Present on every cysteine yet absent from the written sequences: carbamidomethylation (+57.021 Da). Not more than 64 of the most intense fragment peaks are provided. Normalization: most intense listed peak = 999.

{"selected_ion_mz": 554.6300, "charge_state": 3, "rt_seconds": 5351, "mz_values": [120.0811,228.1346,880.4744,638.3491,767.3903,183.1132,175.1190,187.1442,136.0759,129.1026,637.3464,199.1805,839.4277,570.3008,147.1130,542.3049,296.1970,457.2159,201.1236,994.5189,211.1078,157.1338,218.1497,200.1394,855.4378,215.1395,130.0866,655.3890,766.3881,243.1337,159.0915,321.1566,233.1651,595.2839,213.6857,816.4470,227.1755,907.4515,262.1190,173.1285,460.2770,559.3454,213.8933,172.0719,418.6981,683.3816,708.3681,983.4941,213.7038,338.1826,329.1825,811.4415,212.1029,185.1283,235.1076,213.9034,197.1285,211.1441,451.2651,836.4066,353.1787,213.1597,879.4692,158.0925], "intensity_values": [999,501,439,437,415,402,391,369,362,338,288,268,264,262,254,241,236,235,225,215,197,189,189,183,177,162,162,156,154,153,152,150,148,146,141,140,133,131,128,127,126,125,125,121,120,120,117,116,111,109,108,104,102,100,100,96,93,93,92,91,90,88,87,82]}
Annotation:
* 147.1130 = y1 +K
* 218.1497 = y2 +A
* 460.2770 = y4 +LE
* 559.3454 = y5 +V
* 816.4470 = y8 +GAE
* 262.1190 = b2 +FN
* 129.1026 = y1-H2O
* 130.0866 = y1-NH3
* 200.1394 = y2-H2O
* 201.1236 = y2-NH3
* 329.1825 = y3-H2O
* 120.0811 = Imm-F
Proposed sequence: FNGILATEGAEVLEAK
P(correct): 0.90
Calculated mass: 1660.8672 Da
Precursor mass error: +0.6 ppm
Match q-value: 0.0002
Protein match: Small ribosomal subunit protein bS6 (rpsF, P66595)
Organism: Staphylococcus aureus
Neutral mass: 1660.868 Da
Looks chimeric with: LNIEWIYR, charge 2, m/z 553.80; its peaks: y1 175.1190, b2 228.1346, y2 338.1826, y3 451.2651, y4 637.3464, y5 766.3881, y6 879.4692

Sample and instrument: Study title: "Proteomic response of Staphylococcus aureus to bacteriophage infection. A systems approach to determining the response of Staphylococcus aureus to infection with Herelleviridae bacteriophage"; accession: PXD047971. The sample derives from Staphylococcus aureus. Conditions of this sample: strain: SA191REV (sequence type 239); material: cells; medium: LB. Protein digestion was performed with trypsin. Data were collected on Q Exactive HF.